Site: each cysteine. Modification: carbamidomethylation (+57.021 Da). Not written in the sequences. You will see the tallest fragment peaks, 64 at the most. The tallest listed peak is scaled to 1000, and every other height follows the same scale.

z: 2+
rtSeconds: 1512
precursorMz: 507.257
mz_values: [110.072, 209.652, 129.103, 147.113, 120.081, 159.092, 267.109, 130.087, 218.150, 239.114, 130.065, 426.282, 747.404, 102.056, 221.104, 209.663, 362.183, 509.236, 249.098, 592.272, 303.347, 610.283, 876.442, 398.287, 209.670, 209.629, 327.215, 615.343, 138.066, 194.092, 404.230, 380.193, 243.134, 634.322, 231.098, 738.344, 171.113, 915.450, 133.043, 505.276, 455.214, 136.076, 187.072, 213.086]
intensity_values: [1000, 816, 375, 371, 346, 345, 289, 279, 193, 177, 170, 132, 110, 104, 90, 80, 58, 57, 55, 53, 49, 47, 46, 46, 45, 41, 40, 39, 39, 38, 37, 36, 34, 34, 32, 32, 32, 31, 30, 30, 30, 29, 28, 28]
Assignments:
mz,ion
147.113,y1
218.150,y2
404.230,y3
505.276,y4
634.322,y5
747.404,y6
876.442,y7
267.109,b2
380.193,b3
509.236,b4
610.283,b5
129.103,y1-18
130.087,y1-17
249.098,b2-18
362.183,b3-18
592.272,b5-18
239.114,a2
213.086,internal ET-18
231.098,internal ET
243.134,internal EL
102.056,Imm-E
110.072,Imm-H
159.092,Imm-W
Suggested sequence: HELETWAK - very high
Modified residues: none | Intensity explained: 63% | Bond coverage: 7 of 7 | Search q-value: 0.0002 | Measured neutral mass: 1012.499 Da | Order taken from the database: none

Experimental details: Taxonomy: Macrostomum lignano. Sample details: strain: DV1; material: tail tissue; extract: deglycosylated. Digestion protease: trypsin. Fragmentation was carried out by HCD, with Q Exactive as the instrument.